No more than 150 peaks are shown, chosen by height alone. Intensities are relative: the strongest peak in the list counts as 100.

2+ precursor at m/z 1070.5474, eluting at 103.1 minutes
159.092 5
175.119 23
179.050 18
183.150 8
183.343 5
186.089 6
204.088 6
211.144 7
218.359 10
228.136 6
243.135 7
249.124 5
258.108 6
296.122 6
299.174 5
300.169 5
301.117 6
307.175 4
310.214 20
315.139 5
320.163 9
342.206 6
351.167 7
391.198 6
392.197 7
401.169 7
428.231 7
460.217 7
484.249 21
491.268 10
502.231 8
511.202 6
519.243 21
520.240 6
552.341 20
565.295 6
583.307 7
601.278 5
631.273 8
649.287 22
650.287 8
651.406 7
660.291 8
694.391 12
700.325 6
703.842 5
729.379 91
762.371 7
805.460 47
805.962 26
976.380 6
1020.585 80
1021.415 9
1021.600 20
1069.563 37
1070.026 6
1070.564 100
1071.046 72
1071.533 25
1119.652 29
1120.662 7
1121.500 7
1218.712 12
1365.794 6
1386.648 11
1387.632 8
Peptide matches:
- GQDDDPFFVVPTKPLPPDR, 99%
Theoretical neutral mass: 2139.0637 Da
Error: +7.7 ppm
Backbone bonds with an ion: 10 of 18
Neutral mass: 2139.080 Da
Explained peaks: 175.12 y1, 186.09 b2, 301.12 b3, 392.20 int PFF, 484.25 y4, 491.27 int PFFV, 694.39 y6, 805.46 y14++, 805.96 y14++ isotope, 1020.59 y9, 1021.42 b9, 1119.65 y10, 1120.66 y10 isotope, 1218.71 y11, 1365.79 y12

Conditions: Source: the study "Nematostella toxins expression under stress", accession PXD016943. The sample was sourced from Nematostella vectensis. Digested with trypsin. Instrument = Q Exactive; fragmentation = HCD.